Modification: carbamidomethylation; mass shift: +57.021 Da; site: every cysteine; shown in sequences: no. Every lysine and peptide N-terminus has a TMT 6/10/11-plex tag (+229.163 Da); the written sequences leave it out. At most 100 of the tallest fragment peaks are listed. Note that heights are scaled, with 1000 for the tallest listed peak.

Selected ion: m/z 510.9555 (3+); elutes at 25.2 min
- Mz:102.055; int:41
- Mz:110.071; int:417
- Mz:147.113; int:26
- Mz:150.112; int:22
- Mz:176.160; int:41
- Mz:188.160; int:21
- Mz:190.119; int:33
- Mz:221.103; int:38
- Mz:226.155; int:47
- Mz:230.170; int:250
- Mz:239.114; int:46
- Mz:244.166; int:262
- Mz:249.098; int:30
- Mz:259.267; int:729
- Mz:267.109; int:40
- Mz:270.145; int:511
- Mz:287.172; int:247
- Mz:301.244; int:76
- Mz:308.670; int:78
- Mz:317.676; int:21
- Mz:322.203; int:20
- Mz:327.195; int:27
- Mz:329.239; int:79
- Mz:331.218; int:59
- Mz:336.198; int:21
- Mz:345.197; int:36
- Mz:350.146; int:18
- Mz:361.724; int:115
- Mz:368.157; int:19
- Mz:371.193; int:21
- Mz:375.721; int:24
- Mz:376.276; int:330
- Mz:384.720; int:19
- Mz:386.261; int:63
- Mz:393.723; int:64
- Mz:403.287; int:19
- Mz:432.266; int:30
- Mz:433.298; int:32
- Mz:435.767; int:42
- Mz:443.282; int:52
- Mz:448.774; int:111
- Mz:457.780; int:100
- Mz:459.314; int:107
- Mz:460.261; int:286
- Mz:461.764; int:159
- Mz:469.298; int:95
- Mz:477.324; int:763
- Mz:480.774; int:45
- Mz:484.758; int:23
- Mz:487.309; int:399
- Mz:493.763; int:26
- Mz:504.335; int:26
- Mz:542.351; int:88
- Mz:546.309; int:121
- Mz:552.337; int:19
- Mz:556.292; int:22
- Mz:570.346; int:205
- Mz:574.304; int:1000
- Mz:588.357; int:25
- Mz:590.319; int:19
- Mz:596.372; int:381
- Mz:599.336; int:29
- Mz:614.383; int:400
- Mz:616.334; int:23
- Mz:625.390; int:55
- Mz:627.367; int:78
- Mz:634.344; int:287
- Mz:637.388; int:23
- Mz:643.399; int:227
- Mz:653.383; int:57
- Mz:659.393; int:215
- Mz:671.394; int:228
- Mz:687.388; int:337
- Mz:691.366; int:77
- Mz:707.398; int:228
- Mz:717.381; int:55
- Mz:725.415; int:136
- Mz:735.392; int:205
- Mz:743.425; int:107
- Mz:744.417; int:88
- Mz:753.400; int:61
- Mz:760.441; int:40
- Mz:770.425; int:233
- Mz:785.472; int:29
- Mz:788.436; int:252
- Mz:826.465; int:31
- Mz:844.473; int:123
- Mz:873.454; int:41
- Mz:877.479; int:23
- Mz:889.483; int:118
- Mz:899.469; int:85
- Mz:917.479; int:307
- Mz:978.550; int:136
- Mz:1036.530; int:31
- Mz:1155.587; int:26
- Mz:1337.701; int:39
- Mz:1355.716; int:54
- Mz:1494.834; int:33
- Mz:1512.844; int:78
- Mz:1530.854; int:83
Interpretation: TENITEHTK
ID confidence: confident, 99%
Modified residues: only the fixed ones; Theoretical neutral mass: 1529.8455 Da; Mass error: -0.6 ppm; Matched intensity: 51%; Protein: Bifunctional protein FolD (folD, P54382); Protein's organism: Bacillus subtilis; Neutral mass: 1529.845 Da
Fragment assignments:
376.276 → y(1)
477.324 → y(2)
614.383 → y(3)
743.425 → y(4)
844.473 → y(5)
331.218 → b(1)
460.261 → b(2)
574.304 → b(3)
687.388 → b(4)
788.436 → b(5)
917.479 → b(6)
1155.587 → b(8)
459.314 → y(2)-H2O
596.372 → y(3)-H2O
725.415 → y(4)-H2O
826.465 → y(5)-H2O
556.292 → b(3)-H2O
770.425 → b(5)-H2O
899.469 → b(6)-H2O
1036.530 → b(7)-H2O
432.266 → a(2)
546.309 → a(3)
659.393 → a(4)
760.441 → a(5)
889.483 → a(6)
1530.854 → prec
221.103 → HT-H2O internal
239.114 → HT internal
249.098 → EH-H2O internal
267.109 → EH internal
350.146 → TEH-H2O internal
368.157 → TEH internal
102.055 → imm E
110.071 → imm H
230.170 → intact tag

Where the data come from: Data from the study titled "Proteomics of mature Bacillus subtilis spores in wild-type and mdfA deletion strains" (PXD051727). Source organism: Bacillus subtilis PY79. Proteins were cut into peptides with trypsin. Spectrometer: Orbitrap Fusion.